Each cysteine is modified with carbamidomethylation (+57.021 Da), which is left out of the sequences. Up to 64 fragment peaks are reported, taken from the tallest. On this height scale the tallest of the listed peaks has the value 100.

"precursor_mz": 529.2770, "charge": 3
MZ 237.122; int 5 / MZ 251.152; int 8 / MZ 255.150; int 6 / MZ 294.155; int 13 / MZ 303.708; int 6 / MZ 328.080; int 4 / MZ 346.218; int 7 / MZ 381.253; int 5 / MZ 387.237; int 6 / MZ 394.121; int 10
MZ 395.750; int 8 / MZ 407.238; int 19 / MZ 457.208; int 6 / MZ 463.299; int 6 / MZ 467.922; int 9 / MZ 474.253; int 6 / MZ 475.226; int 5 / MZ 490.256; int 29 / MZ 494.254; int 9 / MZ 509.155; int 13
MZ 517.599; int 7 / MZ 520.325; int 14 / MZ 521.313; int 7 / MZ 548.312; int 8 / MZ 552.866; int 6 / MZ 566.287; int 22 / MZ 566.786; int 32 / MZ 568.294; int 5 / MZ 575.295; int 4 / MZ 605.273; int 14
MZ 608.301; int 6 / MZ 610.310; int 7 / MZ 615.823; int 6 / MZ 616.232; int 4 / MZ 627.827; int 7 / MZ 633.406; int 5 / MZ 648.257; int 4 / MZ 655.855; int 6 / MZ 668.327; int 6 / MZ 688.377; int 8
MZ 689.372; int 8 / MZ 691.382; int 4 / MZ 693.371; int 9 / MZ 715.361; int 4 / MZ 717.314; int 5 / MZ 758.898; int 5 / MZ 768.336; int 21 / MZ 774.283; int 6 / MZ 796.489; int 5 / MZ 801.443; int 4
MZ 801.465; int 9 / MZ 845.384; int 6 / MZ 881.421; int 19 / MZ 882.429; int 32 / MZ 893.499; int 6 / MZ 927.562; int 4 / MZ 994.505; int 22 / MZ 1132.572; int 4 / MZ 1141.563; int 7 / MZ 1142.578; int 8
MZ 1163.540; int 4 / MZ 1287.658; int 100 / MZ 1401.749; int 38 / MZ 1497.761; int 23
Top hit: ANIGVHIIYDDDIK
Confidence: 50%
Other candidates: ANIGVHLIYDDDIK (prob. 50%)
Leucine and isoleucine cannot be told apart here.
Labelled peaks (top candidate): 490.256 [y4], 605.273 [y5], 768.336 [y6], 881.421 [y7], 994.505 [y8], 566.287 [y9(2+)], 615.823 [y10(2+)], 1287.658 [y11], 1497.761 [y13-17], 575.295 [b6-17], 688.377 [b7-17], 801.465 [b8-17], 294.155 [int GVH], 394.121 [int YDD], 407.238 [int IGVH], 463.299 [int VHII]

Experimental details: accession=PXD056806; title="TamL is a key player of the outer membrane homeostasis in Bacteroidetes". The sample derives from Flavobacterium johnsoniae. Sample details: medium: CYE medium. The sample was digested using trypsin. Tandem mass spectra were obtained on timsTOF Pro.